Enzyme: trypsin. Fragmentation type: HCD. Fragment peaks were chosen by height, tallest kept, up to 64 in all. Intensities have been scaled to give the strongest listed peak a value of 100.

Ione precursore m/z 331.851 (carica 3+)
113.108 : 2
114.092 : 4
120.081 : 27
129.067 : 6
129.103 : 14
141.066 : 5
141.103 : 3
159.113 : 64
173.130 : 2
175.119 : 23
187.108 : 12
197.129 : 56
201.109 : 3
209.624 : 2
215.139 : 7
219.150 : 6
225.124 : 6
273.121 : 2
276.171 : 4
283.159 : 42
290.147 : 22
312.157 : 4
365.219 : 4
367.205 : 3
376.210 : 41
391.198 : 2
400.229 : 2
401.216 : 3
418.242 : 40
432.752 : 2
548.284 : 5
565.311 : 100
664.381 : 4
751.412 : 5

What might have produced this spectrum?
* ELSVFKDR, 99%

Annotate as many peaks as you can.
565.311 -> y4, 159.113 -> internal SV-CO, 283.159 -> y4 2+, 376.210 -> y6 2+, 418.242 -> y3, 120.081 -> imm F, 175.119 -> y1, 290.147 -> y2, 187.108 -> internal SV, 215.139 -> a2, 225.124 -> b2-H2O, 751.412 -> y6, 548.284 -> y4-NH3, 312.157 -> b3-H2O, 664.381 -> y5, 276.171 -> internal FK, 367.205 -> y6-H2O 2+, 201.109 -> y3-NH3 2+, 401.216 -> y3-NH3, 273.121 -> y2-NH3, 400.229 -> y3-H2O, 432.752 -> y7 2+, 391.198 -> internal FKD, 209.624 -> y3 2+